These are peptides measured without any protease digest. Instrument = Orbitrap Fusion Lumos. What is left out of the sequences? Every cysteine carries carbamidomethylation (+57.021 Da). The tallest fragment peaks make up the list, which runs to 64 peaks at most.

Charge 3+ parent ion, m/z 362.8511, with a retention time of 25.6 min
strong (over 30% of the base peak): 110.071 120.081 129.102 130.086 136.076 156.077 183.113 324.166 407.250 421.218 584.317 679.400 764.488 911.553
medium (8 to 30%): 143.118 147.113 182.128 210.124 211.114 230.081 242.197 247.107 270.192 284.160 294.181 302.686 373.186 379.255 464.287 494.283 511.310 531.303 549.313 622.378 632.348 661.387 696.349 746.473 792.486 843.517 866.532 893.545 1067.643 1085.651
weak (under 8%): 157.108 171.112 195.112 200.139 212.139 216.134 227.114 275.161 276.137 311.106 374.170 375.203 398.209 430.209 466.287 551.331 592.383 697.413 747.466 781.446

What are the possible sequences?
QVYM[Oxidation]KPPAH [0.99]

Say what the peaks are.
421.22 [y4+]; 156.08 [y1+]; 136.08 [immonium Y]; 110.07 [immonium H]; 324.17 [y3+]; 696.35 [y6+]; 549.31 [y5+]; 373.19 [b3-H2O+]; 632.35 [y6-CH4SO+]; 211.11 [y4++]; 210.12 [b2-H2O+]; 398.21 [y7-CH4SO++]; 227.11 [y2+]; 430.21 [y7++]; 275.16 [y5++]; 374.17 [b3-NH3+]; 200.14 [a2+]
Further peaks fit a co-eluting peptide: RIHSKGIFK, charge 3, m/z 362.56; its peaks: 147.11 [y1+]; 270.19 [b2+]; 294.18 [y2+]; 407.25 [b3+]; 464.29 [y4+]; 494.28 [b4+]; 592.38 [y5+]; 622.38 [b5+]; 679.40 [b6+]; 792.49 [b7+]